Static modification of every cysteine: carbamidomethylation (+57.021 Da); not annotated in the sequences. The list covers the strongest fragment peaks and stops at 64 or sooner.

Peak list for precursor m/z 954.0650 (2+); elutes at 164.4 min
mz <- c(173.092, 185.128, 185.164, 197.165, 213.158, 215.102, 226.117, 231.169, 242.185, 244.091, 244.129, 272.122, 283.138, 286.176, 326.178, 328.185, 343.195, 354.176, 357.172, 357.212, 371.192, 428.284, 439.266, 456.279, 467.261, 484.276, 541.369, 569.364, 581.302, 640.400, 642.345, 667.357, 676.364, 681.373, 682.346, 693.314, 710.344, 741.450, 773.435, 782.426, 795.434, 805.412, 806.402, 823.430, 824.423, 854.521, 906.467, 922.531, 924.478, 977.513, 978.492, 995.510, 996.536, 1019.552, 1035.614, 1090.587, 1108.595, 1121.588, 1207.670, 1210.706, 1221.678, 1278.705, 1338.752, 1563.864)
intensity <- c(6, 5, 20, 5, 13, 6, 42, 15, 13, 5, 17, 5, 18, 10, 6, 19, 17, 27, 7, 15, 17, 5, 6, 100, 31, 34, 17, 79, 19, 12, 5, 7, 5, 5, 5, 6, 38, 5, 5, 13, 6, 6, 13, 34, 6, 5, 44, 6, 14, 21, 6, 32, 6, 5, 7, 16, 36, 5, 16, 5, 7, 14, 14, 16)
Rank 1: IKDVIPQGAINELTALVL
Est. probability: 99%
Formula: C87H151N21O26
Monoisotopic mass: 1906.1139 Da
Precursor mass error: +0.8 ppm
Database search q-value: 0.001
Precursor neutral mass: 1906.115 Da
Order taken from the database: I1-K2, P6-A9, N11-E12, L13-A15, V17-L18
Explained peaks:
- b4, 456.279
- b5, 569.364
- internal-PQGAI, 467.261
- internal-PQGA, 354.176
- internal-DVI, 328.185
- internal-PQGAIN, 581.302
- internal-PQG, 283.138
- a5, 541.369
- internal-KDV, 343.195
- b15, 1563.864
- b3, 357.212
- y2, 231.169
- y13, 1338.752
- b12, 1278.705
- b2, 242.185
- y2-H2O, 213.158
- internal-LTA, 286.176
- internal-INE, 357.172
- b10, 1035.614
- b9, 922.531
- b15-H2O^2, 773.435
- a4, 428.284

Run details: Protease for the digest: trypsin. The measurements were made on Q Exactive Plus.